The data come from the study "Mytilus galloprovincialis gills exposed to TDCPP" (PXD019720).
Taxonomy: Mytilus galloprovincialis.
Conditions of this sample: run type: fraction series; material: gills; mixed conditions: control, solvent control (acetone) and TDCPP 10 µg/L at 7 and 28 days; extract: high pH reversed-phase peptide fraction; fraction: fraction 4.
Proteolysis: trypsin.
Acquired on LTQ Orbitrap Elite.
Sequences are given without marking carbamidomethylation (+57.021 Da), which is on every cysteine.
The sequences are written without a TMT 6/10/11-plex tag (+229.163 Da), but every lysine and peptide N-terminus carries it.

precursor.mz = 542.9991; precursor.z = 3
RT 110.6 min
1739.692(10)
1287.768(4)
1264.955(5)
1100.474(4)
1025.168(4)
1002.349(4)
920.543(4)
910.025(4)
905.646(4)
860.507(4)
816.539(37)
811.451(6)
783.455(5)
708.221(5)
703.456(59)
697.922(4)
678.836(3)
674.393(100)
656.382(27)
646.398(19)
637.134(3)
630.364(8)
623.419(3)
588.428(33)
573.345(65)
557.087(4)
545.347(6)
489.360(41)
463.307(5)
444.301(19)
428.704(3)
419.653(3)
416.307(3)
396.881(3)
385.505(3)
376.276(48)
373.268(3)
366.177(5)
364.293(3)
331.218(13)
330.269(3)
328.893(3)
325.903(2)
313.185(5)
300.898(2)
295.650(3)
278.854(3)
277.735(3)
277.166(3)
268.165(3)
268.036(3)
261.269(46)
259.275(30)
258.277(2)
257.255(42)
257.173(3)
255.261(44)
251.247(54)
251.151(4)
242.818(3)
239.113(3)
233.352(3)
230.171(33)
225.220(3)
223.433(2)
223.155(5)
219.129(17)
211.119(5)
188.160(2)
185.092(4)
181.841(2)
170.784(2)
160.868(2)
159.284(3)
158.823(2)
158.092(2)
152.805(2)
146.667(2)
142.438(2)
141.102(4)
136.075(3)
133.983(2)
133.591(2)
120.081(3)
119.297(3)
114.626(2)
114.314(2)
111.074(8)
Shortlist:
1. TLETHLDVIK - 0.99
Chemical formula: C68[13C]8H129N15[15N]2O21
Calculated mass: 1625.9758 Da
Mass error: -0.2 ppm
Matched intensity: 55%
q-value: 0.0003
Species: Mytilus galloprovincialis
Precursor neutral mass: 1625.975 Da
Fragment ions:
ion	m/z
b4	674.393
b3	573.345
y4	703.456
y1	376.276
y2	489.360
y5	816.539
tag ion	230.171
y3	588.428
b4-H2O	656.382
a4	646.398
b2	444.301
b1	331.218
b5	811.451
a3	545.347
int. TH-CO	211.119
int. HL-CO	223.155
a5	783.455
int. HLD	366.177
int. HL	251.151
a2	416.307
int. TH	239.113